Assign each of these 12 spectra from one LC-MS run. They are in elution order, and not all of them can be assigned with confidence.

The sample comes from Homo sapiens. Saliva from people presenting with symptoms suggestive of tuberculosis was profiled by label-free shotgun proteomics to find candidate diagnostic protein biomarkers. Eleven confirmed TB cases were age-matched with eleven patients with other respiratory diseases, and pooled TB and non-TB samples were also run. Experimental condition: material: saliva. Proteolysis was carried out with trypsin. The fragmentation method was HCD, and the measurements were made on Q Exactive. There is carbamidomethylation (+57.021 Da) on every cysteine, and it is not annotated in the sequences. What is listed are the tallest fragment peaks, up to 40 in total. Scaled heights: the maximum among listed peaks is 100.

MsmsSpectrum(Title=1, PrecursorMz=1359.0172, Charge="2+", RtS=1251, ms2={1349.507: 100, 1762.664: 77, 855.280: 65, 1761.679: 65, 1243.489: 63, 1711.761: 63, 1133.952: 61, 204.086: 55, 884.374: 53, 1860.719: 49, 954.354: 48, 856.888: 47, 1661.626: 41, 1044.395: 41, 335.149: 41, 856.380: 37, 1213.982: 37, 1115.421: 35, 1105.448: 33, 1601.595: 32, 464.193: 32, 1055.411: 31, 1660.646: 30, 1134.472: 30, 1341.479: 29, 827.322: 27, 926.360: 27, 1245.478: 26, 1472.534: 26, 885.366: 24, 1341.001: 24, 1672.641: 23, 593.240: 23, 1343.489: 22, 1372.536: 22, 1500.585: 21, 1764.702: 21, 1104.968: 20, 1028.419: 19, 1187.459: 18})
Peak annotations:
- 335.149: y2
- 464.193: y3
- 593.240: y4
- 884.374: y7
- 1044.395: y8
- 1115.421: y9
- 1243.489: y11
- 1372.536: y12
- 1500.585: y13
- 1660.646: y14
- 1761.679: y15
- 1860.719: y16
- 1104.968: y20++
- 855.280: b8
- 954.354: b9
- 1055.411: b10
- 1343.489: b12
- 1472.534: b13
- 827.322: b16-H2O++
- 926.360: a9
- 1349.507: precursor-NH3++
Leading candidate: CECGPGGHVTCQEGAACGPHEECR picked at isotope +2 99%
Species: Homo sapiens
Order not shown by the fragments: C1-G4, P5-H8, G14-A15, G18-H20, C23-R24

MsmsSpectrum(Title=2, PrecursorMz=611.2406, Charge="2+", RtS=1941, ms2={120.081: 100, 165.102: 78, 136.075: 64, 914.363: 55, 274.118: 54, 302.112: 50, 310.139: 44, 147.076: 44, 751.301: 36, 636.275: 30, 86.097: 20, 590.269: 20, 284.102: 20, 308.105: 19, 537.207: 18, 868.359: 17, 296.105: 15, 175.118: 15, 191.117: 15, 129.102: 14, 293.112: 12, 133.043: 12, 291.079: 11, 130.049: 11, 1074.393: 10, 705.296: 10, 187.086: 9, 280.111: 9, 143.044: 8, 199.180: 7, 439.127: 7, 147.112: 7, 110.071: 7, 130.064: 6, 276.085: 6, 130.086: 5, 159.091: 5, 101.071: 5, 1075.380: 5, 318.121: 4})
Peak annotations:
- 175.118: y1
- 537.207: y4
- 636.275: y5
- 751.301: y6
- 914.363: y7
- 1074.393: y8
- 308.105: b2
- 318.121: y2-NH3
- 280.111: a2
- 439.127: internal CYD
- 120.081: imm F
- 133.043: imm C(cam)
- 136.075: imm Y
Leading candidate: FCYDVS[+27.9949]SCR 45% / FCYDVSS[+27.9949]CR 45%
The doubt is over which residue is modified.
Species: Homo sapiens

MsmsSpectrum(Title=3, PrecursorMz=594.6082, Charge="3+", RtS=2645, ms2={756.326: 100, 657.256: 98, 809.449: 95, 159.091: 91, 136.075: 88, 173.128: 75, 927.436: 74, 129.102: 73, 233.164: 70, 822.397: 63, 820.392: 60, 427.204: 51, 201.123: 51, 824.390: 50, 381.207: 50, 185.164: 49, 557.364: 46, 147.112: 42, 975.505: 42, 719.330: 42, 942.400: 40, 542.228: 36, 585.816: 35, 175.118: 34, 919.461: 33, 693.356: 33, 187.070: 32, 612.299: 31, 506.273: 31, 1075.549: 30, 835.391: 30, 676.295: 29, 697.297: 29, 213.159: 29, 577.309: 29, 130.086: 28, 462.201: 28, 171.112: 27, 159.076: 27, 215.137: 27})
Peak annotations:
- 175.118: y1
- 427.204: y3
- 542.228: y4
- 657.256: y5
- 756.326: y6
- 942.400: y7
- 693.356: b7-H2O
- 822.397: b8-H2O
- 159.091: imm W
Leading candidate: QPTVVGEEWVDDHS[+27.9949]R 40%

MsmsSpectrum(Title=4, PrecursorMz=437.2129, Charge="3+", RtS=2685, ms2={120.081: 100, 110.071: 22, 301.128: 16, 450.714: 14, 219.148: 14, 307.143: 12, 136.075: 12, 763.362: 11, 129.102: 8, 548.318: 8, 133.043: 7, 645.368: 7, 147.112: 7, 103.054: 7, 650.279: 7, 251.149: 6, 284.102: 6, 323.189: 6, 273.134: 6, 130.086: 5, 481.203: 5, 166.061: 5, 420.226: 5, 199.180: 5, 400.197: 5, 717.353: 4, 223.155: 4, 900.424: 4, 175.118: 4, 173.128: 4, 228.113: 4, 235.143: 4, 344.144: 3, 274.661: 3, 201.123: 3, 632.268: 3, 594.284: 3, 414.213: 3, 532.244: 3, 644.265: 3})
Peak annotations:
- 147.112: y1
- 307.143: y2
- 420.226: y3
- 650.279: y5
- 763.362: y6
- 900.424: y7
- 450.714: y7++
- 532.244: y8++
- 129.102: y1-H2O
- 130.086: y1-NH3
- 632.268: y5-H2O
- 219.148: a2
- 223.155: internal HL-CO
- 251.149: internal HL
- 273.134: internal YH-CO
- 301.128: internal YH
- 344.144: internal LS[+27.9949]D
- 400.197: internal VYH
- 414.213: internal YHL
- 481.203: internal HLS[+27.9949]D
- 110.071: imm H
- 120.081: imm F
- 133.043: imm C(cam)
- 136.075: imm Y
Leading candidate: FVYHLS[+27.9949]DLCK 90%
Species: Homo sapiens
Order not shown by the fragments: F1-V2, S6-D7

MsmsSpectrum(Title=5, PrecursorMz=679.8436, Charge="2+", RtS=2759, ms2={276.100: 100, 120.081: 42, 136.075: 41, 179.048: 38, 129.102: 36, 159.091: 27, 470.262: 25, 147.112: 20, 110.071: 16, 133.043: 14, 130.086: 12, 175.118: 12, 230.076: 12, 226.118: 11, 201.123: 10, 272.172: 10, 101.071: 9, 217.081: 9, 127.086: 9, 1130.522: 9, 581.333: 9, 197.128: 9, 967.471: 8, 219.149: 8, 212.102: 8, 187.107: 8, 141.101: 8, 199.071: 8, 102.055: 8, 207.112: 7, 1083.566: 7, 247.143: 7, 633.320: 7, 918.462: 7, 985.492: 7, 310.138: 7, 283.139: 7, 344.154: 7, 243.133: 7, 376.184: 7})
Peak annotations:
- 179.048: y1
- 276.100: y2
- 1083.566: b10
- 133.043: imm C(cam)
Leading candidate: KPVVDCVVSVPC 35%

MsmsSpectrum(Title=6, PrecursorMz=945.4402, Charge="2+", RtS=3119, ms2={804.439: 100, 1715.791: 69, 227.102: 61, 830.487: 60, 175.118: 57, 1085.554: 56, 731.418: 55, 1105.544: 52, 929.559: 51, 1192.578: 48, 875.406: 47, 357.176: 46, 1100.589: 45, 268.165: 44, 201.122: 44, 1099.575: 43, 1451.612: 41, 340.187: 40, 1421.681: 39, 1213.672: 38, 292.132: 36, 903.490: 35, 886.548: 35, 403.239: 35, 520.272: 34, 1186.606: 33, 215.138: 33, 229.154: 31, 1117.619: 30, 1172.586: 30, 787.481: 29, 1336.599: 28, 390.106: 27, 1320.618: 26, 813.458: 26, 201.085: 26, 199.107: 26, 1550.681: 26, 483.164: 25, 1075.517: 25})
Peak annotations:
- 175.118: y1
- 875.406: y8
- 1075.517: y10
- 1336.599: y12
- 1451.612: y13
- 1550.681: y14
- 227.102: b2
- 340.187: b3
- 199.107: a2
Leading candidate: PEIVDTCSLASPAS[+27.9949]VCR 20% / PEIVDTCSLAS[+27.9949]PASVCR 20%
The doubt is over which residue is modified.

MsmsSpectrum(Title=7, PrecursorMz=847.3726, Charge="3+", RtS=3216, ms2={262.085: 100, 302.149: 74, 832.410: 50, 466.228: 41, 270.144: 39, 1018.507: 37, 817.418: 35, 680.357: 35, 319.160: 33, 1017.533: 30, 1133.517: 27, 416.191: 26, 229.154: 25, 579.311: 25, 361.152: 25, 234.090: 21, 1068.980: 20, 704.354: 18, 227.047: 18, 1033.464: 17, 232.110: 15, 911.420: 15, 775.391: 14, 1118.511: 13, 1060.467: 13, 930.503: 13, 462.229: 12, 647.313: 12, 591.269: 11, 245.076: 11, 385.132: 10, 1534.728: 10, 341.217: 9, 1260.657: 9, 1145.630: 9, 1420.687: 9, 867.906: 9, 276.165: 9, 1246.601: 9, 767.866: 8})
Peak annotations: no assignments
Leading candidate: unidentified

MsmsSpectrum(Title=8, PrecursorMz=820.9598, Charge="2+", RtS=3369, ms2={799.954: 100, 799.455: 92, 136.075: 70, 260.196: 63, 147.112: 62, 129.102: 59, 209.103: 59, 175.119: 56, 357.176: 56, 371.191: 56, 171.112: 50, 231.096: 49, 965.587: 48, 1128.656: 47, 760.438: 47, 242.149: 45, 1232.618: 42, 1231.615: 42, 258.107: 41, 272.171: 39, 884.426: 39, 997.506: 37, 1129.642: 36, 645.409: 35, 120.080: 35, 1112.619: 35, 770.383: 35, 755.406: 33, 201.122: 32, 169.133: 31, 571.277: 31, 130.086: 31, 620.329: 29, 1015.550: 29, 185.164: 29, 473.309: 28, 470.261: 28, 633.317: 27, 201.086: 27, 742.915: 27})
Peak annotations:
- 147.112: y1
- 260.196: y2
- 473.309: y4
- 171.112: b2
- 242.149: b3
- 371.191: b4
- 470.261: b5
- 633.317: b6
- 770.383: b7
- 884.426: b8
- 997.506: b9
- 129.102: y1-H2O
- 130.086: y1-NH3
- 755.406: y13-H2O++
- 258.107: internal GAE
- 357.176: internal GAEV
- 136.075: imm Y
Leading candidate: IGAEVYHNLK[+43.0058]NVIK 85%
Species: Homo sapiens
Order not shown by the fragments: I1-G2, N11-V12

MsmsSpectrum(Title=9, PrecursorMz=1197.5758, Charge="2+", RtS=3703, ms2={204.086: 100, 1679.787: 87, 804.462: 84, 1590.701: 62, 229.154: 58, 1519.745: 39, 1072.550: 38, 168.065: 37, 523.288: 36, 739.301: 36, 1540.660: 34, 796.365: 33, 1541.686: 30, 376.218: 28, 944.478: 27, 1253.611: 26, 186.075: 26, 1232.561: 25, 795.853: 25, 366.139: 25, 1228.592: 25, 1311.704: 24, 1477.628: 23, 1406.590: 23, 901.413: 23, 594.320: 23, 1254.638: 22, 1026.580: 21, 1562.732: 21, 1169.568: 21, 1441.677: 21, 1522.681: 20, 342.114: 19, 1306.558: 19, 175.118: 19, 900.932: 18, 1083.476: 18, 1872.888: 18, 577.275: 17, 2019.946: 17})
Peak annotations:
- 376.218: y3
- 523.288: y4
- 594.320: y5
- 804.462: y7
- 1311.704: y12
- 1083.476: b9
- 1406.590: b12
- 1477.628: b13
- 739.301: b13++
- 1590.701: b14
- 795.853: b14++
- 900.932: b16++
- 2019.946: y18-NH3
Leading candidate: K[+43.0058]GETFSCMVGHEALPLAFTQK 25%

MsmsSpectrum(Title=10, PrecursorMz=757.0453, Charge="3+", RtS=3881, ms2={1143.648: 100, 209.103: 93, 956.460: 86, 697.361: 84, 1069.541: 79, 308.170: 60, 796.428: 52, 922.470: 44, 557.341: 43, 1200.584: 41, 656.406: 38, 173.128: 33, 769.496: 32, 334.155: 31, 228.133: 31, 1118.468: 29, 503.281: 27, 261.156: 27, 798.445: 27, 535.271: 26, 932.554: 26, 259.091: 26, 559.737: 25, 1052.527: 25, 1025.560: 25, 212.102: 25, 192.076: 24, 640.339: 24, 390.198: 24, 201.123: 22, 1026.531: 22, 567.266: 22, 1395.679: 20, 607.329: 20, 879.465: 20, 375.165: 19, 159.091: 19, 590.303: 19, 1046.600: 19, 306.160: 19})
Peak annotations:
- 261.156: y3
- 390.198: y4
- 503.281: y5
- 640.339: y6
- 697.361: y7
- 796.428: y8
- 956.460: y9
- 209.103: b2
- 308.170: b3
- 607.329: b5
- 922.470: b8
- 1069.541: b9
- 535.271: b9++
- 1200.584: b10
- 590.303: b5-NH3
- 173.128: internal VT-CO
- 201.123: internal VT
- 228.133: internal VQ
Leading candidate: AHVQK[+43.0058]VTDFMLCVGHLEGGK 90%
Species: Homo sapiens
Order not shown by the fragments: A1-H2, Q4-K5, V6-D8, G18-K20

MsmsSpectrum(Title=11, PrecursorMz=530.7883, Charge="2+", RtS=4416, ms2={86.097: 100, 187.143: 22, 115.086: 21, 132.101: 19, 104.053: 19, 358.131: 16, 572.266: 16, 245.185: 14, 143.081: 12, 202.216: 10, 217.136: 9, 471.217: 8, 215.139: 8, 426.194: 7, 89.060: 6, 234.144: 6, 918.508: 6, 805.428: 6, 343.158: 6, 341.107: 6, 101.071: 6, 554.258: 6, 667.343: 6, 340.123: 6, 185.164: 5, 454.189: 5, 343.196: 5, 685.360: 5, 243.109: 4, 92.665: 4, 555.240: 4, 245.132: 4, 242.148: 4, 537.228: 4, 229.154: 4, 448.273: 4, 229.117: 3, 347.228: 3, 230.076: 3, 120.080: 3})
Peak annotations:
- 132.101: y1
- 245.185: y2
- 215.139: b2
- 343.196: b3
- 572.266: b5
- 554.258: b5-H2O
- 555.240: b5-NH3
- 667.343: b6-H2O
- 187.143: a2
- 217.136: internal IM-CO
- 229.117: internal DI
- 230.076: internal ND
- 242.148: internal IQ
- 243.109: internal QN
- 245.132: internal IM
- 343.158: internal NDI
- 471.217: internal IQND
- 86.097: imm L/I
- 101.071: imm Q
- 104.053: imm M
Leading candidate: TIQNDIMLL 99%
Species: Homo sapiens
Specificity: one end was not made by the enzyme
Order not shown by the fragments: T1-I2, N4-D5, I6-M7

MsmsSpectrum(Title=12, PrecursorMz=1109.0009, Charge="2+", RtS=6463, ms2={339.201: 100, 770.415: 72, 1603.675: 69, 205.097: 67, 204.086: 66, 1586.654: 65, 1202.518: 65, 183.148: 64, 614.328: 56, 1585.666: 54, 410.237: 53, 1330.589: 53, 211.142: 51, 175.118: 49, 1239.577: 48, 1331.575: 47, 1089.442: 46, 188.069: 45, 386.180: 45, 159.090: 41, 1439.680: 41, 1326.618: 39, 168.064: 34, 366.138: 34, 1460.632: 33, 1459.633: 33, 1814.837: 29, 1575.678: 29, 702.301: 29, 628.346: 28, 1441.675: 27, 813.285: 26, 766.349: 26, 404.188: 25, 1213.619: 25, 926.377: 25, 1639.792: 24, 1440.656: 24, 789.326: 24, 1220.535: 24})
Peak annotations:
- 205.097: y1
- 404.188: y3
- 614.328: y5
- 702.301: b6
- 789.326: b7
- 1089.442: b10
- 1202.518: b11
- 1330.589: b12
- 1459.633: b13
- 1603.675: b15
- 386.180: y3-H2O
- 1239.577: y11-NH3
- 1585.666: b15-H2O
- 1586.654: b15-NH3
- 1575.678: a15
- 339.201: internal PIQ
- 410.237: internal PIQA
- 159.090: imm W
- 1460.632: b13 isotope
Leading candidate: YLCGAHSDGQLQEGSPIQAW 90%
Species: Homo sapiens
Specificity: one end was not made by the enzyme
Order not shown by the fragments: Y1-H6, D8-Q10, G14-S15, P16-I17, Q18-A19